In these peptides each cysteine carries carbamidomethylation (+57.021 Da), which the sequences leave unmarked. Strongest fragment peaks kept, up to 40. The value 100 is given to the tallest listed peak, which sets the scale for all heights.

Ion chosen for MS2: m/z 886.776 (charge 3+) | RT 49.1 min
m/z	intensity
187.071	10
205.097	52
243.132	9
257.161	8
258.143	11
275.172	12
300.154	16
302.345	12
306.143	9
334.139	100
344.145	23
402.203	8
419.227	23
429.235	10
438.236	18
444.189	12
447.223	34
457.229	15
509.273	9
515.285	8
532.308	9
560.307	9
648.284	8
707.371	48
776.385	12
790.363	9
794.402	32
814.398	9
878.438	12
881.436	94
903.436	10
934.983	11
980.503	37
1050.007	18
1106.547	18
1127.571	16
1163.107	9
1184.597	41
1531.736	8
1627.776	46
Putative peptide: FGEILDDLKPSCVGFVSSPTAYQK [0.99]
Modified residues: only the fixed ones; Monoisotopic mass: 2657.3047 Da; Protein match: Alcohol dehydrogenase (NADP(+)) 3 lateral transfer candidate (QR46_2018, A0A132NWD4); Position in protein: 45-68; Protein's organism: Giardia duodenalis; Precursor neutral mass: 2657.306 Da
Peak assignments:
GE internal 187.071
b2 205.097
EI internal 243.132
y2-H2O 257.161
y2-NH3 258.143
y2 275.172
GEI internal 300.154
a3 306.143
b3 334.139
LDD internal 344.145
a4 419.227
y3 438.236
PSCV internal 444.189
b4 447.223
ILDD internal 457.229
y4 509.273
a5 532.308
b5 560.307
PSCVGF internal 648.284
y6 707.371
y7-H2O 776.385
b7 790.363
y7 794.402
y15++ 814.398
y16++ 878.438
y8 881.436
b8 903.436
y17++ 934.983
y9 980.503
y19++ 1050.007
y20++ 1106.547
y10 1127.571
y11 1184.597
b14 1531.736
y15 1627.776

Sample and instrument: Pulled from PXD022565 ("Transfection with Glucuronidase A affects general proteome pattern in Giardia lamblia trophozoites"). The sample is from Giardia duodenalis assemblage B. Recorded for this sample: strain: WBC6; material: trophozoites; genotype: wild type (untransfected); medium: modified TYI-S-33. Proteolysis: trypsin. Instrument: Q Exactive HF; fragmentation: HCD.